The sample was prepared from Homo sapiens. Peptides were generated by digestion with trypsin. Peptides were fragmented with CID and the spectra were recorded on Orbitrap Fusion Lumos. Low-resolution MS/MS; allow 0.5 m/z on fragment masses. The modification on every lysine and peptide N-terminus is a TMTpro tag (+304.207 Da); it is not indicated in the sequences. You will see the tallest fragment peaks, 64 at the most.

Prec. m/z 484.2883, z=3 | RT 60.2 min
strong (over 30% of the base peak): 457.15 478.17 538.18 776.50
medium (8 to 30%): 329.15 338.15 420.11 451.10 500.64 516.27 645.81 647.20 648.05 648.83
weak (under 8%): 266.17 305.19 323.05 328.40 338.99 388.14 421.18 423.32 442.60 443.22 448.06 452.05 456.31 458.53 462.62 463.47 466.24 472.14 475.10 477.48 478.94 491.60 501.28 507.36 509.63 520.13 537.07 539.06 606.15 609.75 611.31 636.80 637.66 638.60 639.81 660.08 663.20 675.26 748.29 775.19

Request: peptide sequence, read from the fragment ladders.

The precursor m/z of 484.2883 at charge 3+ translates to a neutral mass of 1449.843 Da.

The y ladder begins at 19.018 (water plus a proton) and is read from the C-terminus:
y1 451.10: +432.08 = K(+304.21)
y2 538.18: +87.08 = S
y3 675.26: +137.08 = H
From the last y ion up to MH+: 775.59 = an unassigned stretch

b series, read from the N-terminus, beginning at a proton (1.007):
b1 420.11: +419.10 = D with the terminal +304.21
b? 663.20: +243.09 = a mass that would fit D + Q, or E + N, or G + W, or R + S
b? 776.50: +113.30 = L/I
Last b -> MH+ - H2O (whole peptide): 656.34 = an unassigned stretch

Reading, N- to C-terminus: D[gap 243.09]LHSK (unresolved stretches are given as masses). Mass does not tell L from I, so L stands for either.

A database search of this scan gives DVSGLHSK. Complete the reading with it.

VSG weighs 243.122, for the gap of 243.09.
Total: 1449.844 Da calculated, 1449.843 Da from the precursor.

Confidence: very high
Fragment ions: y3++ (338.15); b1 (420.11); b1 isotope (421.18); y5++ (423.32); y1 (451.10); y1 isotope (452.05); b6++ (457.15); precursor-H2O+++ (478.17); b7++ (500.64); y7++ (516.27); y2 (538.18); y2 isotope (539.06); b4 (663.20); y3 (675.26); b5 (776.50)